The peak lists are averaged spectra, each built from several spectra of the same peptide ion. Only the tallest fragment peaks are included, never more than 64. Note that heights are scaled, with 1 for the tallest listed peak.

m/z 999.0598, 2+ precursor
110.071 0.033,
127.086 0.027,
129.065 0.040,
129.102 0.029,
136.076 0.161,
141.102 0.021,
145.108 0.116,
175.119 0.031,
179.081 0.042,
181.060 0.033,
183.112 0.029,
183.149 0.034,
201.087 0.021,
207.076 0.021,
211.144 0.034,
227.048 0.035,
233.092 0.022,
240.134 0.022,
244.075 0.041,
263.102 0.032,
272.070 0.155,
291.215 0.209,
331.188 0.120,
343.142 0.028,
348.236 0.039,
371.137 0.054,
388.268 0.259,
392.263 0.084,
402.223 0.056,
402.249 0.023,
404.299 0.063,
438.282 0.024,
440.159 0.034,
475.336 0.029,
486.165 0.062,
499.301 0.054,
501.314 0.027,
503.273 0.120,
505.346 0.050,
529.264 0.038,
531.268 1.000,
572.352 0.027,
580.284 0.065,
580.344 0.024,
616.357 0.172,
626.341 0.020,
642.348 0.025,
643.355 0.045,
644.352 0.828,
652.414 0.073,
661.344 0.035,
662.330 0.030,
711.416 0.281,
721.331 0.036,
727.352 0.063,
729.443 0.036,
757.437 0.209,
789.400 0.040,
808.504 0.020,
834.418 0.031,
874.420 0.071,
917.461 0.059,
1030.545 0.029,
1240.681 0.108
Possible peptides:
* [+144.1021]-WAELLPLLQQC[+57.0215]QVVR	99%
Modifications: an iTRAQ 4-plex tag on the N-terminus and carbamidomethylation on C11
Chemical formula: C88[13C]3H149N24[15N]O23S
Matched intensity: 55%
Bond coverage: 11 of 14
Order not shown by the fragments: P6-L7, Q12-V14
Annotation: 145.11 tag ion, 175.12 y1, 183.15 LP-CO internal, 201.09 AE internal, 211.14 LP internal, 331.19 b1, 402.22 b2, 501.31 y4, 503.27 a3, 531.27 b3, 580.34 PLLQQ internal, 616.36 a4, 626.34 b4-H2O, 644.35 b4, 661.34 y5, 729.44 a5, 757.44 b5, 789.40 y6, 917.46 y7, 1030.55 y8, 1240.68 y10

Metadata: The biological source of the sample is Plasmodium falciparum. MS/MS fragmentation: HCD.